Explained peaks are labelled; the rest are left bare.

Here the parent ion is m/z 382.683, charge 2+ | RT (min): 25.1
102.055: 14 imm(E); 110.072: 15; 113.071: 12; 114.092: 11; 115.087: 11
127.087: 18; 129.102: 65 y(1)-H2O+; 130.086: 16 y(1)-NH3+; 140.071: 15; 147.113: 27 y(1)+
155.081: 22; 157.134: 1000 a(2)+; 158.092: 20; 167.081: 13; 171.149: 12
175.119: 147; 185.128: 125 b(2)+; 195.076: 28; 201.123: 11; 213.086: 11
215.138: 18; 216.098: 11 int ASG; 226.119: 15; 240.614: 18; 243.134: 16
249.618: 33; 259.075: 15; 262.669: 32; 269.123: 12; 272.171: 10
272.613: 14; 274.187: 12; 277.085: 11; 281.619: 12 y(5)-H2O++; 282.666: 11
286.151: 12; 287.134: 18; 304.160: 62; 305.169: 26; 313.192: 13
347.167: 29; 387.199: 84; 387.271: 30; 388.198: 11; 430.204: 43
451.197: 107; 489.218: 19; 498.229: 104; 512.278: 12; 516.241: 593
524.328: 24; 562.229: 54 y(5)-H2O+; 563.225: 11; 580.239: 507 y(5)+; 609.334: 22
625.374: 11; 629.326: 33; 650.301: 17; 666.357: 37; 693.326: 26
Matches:
* LASGEC(+57.02)K 0.55

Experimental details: Origin (species): Mus musculus. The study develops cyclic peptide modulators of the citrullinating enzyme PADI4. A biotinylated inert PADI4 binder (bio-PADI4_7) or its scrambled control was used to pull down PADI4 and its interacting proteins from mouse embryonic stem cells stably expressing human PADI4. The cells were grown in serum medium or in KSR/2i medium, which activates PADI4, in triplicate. Conditions of this sample: strain: E14 mouse embryonic stem cells; material: cell lysate; genotype: stable expression of human PADI4; extract: cyclic peptide pull-down. Proteolysis: trypsin. MS/MS on Q Exactive, fragmentation by HCD.